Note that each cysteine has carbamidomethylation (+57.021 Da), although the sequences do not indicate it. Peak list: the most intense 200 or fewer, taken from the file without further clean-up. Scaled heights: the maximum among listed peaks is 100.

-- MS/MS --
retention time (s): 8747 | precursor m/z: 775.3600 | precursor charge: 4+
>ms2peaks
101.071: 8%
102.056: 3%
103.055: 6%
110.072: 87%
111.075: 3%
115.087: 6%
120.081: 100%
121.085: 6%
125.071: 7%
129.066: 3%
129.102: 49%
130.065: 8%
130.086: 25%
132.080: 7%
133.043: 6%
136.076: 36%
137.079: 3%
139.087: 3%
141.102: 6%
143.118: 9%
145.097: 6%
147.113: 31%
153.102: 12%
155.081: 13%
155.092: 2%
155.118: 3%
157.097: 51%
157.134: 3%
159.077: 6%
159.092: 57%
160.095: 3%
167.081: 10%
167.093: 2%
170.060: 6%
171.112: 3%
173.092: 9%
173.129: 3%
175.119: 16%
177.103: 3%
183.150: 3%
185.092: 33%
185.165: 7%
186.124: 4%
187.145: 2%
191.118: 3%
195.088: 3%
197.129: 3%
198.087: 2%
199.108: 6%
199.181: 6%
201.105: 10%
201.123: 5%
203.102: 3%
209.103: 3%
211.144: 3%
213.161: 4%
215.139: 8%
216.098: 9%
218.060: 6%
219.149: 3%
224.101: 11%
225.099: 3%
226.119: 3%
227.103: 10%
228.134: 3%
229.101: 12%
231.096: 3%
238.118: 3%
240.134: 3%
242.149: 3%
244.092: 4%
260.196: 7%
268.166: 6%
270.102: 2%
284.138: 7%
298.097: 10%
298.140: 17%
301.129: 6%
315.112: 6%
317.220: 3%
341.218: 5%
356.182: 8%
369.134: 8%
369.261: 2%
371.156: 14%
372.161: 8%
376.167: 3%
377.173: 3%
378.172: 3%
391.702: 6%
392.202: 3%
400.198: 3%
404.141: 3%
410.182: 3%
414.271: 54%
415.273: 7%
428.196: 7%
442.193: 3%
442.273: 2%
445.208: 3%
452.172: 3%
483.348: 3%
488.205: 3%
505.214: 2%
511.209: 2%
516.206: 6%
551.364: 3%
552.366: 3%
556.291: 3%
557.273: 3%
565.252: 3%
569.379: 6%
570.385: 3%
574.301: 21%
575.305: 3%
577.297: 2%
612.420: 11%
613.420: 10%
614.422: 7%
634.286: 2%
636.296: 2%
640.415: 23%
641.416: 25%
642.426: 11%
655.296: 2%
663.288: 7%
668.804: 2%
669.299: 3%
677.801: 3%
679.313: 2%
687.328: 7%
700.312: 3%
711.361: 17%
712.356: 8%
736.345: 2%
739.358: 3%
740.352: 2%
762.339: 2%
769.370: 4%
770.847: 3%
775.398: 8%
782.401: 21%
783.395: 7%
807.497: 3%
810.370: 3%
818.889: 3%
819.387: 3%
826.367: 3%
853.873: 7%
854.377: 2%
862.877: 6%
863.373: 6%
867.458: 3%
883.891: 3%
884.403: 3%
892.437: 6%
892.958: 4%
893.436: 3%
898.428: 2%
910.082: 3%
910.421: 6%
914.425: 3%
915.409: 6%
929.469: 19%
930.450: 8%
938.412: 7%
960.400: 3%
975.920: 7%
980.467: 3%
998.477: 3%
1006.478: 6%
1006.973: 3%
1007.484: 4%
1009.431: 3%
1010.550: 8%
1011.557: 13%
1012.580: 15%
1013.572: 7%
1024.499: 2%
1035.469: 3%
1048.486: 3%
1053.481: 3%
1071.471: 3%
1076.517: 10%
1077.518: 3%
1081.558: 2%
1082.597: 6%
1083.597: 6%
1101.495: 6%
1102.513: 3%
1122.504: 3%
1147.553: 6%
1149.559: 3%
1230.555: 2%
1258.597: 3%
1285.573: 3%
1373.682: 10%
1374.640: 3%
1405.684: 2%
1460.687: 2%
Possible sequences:
1. SPWGCVGHGALYHSQSPEAFFAHCPGIK at M+1 (fairly high, 90%)
PTMs: only the fixed ones
Chemical formula: C140H197N39O38S2
Theoretical neutral mass: 3096.4123 Da
Cleavages seen: 18 of 27
Measured neutral mass: 3097.411 Da (M+1 peak)
Fragment annotation:
- 101.071: immonium Q
- 102.056: immonium E
- 110.072: immonium H
- 111.075: immonium H 13C
- 120.081: immonium F
- 121.085: immonium F 13C
- 129.066: internal-GA
- 129.102: y1-H2O
- 130.086: y1-NH3
- 133.043: immonium C(cam)
- 136.076: immonium Y
- 137.079: immonium Y 13C
- 143.118: internal-GI-CO
- 147.113: y1
- 155.081: internal-PG
- 157.097: a2
- 159.092: immonium W
- 160.095: immonium W 13C
- 167.081: b2-H2O
- 167.093: internal-GH-CO
- 171.112: internal-GI
- 185.092: b2
- 195.088: internal-GH
- 198.087: internal-SQ-H2O
- 199.108: internal-PE-CO
- 209.103: internal-AH
- 216.098: internal-SQ
- 218.060: internal-GC
- 225.099: internal-HS
- 227.103: internal-PE
- 242.149: internal-GAL
- 260.196: y2
- 268.166: internal-PGI
- 270.102: internal-HC-CO
- 284.138: internal-PW
- 298.097: internal-HC
- 298.140: internal-PEA
- 301.129: internal-YH
- 315.112: internal-CPG
- 317.220: y3
- 356.182: y6 2+
- 369.134: internal-AHC
- 391.702: y7 2+
- 392.202: y7 2+ 13C
- 400.198: a4
- 404.141: internal-WGC
- 410.182: b4-H2O
- 414.271: y4
- 415.273: y4 13C
- 428.196: b4
- 442.193: internal-QSPE
- 445.208: internal-PEAF
- 452.172: internal-HCPG
- 505.214: b10 2+
- 557.273: y5-NH3
- 574.301: y5
- 575.305: y5 13C
- 634.286: b12-H2O 2+
- 687.328: y12 2+
- 711.361: y6
- 770.847: precursor-NH3 4+
- 782.401: y7
- 810.370: b15-H2O 2+
- 853.873: b16-H2O 2+
- 854.377: b16-H2O 2+ 13C
- 862.877: b16 2+
- 863.373: b16 2+ 13C
- 898.428: y16-NH3 2+
- 929.469: y8
- 938.412: b9
- 975.920: b18 2+
- 1009.431: b10
- 1076.517: y9
- 1077.518: y9 13C
- 1122.504: b11
- 1147.553: y10
- 1258.597: y11-H2O
- 1285.573: b12
- 1373.682: y12
- 1460.687: y13

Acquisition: organism=Homo sapiens. Sample conditions: material: peripheral blood mononuclear cells; treatment: untreated control; extract: cytoplasmic proteins; method: LC-MS/MS, Q Exactive. Enzymatic digestion was performed using trypsin. The fragments were produced by HCD.